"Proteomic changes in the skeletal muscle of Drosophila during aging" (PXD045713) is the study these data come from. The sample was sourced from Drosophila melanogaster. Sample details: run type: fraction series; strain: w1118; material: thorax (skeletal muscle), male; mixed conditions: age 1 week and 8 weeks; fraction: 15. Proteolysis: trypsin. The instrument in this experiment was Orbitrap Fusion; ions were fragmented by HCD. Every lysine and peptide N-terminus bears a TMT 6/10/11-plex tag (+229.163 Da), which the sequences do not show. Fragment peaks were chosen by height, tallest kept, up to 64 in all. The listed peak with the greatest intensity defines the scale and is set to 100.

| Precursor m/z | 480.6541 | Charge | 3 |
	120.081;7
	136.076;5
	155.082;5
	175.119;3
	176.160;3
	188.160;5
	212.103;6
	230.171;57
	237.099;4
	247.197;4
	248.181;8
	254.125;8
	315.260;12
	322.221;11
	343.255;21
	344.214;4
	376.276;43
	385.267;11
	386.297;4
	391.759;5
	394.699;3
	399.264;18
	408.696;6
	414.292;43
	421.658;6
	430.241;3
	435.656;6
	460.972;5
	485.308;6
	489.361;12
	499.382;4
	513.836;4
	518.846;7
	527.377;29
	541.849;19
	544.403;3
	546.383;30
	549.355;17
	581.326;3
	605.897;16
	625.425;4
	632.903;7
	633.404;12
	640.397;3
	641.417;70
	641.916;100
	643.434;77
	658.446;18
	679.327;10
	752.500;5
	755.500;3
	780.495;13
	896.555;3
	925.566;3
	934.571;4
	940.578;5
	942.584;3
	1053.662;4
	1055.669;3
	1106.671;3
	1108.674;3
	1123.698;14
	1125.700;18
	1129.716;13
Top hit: LALNRPGIK
Confidence in the match: 0.99
PTMs: only the fixed ones; Theoretical neutral mass: 1438.9390 Da; Error: +1.0 ppm; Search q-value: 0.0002
Peak annotations:
- y1, 376.276
- y2, 489.361
- y3, 546.383
- y4, 643.434
- y4++, 322.221
- y7++, 513.836
- y8++, 549.355
- b1, 343.255
- b2, 414.292
- b3, 527.377
- b4, 641.417
- b5++, 399.264
- y4-H2O, 625.425
- y5-NH3++, 391.759
- y6-NH3, 896.555
- b5-NH3, 780.495
- b7-NH3, 934.571
- a1, 315.260
- a2, 386.297
- a3, 499.382
- PG internal, 155.082
- intact tag, 230.171